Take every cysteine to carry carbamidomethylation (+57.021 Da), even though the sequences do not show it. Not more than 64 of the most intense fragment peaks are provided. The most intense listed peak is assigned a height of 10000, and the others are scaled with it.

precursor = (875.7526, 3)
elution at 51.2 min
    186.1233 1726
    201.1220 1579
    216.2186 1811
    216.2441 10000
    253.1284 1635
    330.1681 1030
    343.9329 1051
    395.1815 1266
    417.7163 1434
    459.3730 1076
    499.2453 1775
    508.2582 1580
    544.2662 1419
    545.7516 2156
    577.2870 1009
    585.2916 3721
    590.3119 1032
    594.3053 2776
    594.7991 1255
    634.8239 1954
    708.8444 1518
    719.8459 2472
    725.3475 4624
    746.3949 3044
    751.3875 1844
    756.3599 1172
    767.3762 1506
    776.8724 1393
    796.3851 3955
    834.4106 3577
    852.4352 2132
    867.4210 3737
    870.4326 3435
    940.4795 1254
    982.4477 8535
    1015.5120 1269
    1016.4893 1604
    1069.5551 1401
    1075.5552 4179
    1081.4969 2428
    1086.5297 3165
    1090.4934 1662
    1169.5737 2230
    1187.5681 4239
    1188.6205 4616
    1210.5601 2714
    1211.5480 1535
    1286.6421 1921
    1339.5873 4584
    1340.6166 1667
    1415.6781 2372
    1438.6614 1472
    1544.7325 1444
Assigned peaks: 253.13 y2 +PH, 594.31 y5 +NAR, 725.35 y6 +M, 796.39 y7 +A, 867.42 y8 +A, 982.45 y9 +D, 1210.56 y11 +EV, 1339.59 y12 +E, 1438.66 y13 +V, 719.85 y13^2, 751.39 b7, 852.44 b8 +T, 1015.51 b9 +Y, 508.26 b9^2, 1086.53 b10 +A, 1187.57 b11 +T, 1286.64 b12 +V, 1415.68 b13 +E, 1544.73 b14 +E, 1016.49 b19^2, 577.29 y5-17, 834.41 b8-18, 417.72 b8-18^2, 499.25 b9-18^2, 1169.57 b11-18, 585.29 b11-18^2, 634.82 b12-18^2, 201.12 VT internal
Candidate sequences:
* SRGFGFVTYATVEEVDAAMNARPH (confidence 99%)
Molecular formula: C115H173N33O36S; Calculated monoisotopic mass: 2624.2442 Da; Bond coverage: 14 of 23; Order not fixed by the main ion series: S1-V7, N20-R22, P23-H24

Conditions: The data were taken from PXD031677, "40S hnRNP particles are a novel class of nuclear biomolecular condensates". Species: Homo sapiens. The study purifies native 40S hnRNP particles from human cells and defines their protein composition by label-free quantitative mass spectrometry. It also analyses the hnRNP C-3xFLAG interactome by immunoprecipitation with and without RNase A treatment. The protein sample was treated with trypsin for digestion.